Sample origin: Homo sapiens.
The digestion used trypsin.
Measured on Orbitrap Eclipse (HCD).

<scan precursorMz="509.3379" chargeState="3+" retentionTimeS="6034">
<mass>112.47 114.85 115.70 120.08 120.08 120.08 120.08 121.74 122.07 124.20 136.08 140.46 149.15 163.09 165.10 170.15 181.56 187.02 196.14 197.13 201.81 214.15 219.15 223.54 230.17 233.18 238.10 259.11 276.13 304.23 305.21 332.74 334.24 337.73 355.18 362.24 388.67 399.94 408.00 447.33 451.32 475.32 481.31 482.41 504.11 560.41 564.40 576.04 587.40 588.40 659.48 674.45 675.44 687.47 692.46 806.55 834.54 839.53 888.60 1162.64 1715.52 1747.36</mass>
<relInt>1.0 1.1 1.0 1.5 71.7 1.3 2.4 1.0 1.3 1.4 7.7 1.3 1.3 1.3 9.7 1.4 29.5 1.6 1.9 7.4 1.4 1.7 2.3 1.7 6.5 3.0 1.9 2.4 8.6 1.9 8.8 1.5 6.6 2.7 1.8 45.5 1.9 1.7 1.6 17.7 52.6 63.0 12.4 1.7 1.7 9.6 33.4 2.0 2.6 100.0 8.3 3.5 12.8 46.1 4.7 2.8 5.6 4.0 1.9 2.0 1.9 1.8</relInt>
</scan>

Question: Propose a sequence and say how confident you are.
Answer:
  [TMTpro]-GILVFQLK[TMTpro] (99%)

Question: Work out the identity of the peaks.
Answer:
120.08 → Imm-F
276.13 → FQ internal
305.21 → intact tag
334.24 → a1
362.24 → b1
447.33 → a2
451.32 → y1
475.32 → b2
560.41 → a3
564.40 → y2
588.40 → b3
659.48 → a4
674.45 → y3-H2O
675.44 → y3-NH3
687.47 → b4
692.46 → y3
806.55 → a5
834.54 → b5
839.53 → y4

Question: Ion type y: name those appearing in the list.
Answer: y1, y2, y3 and y4.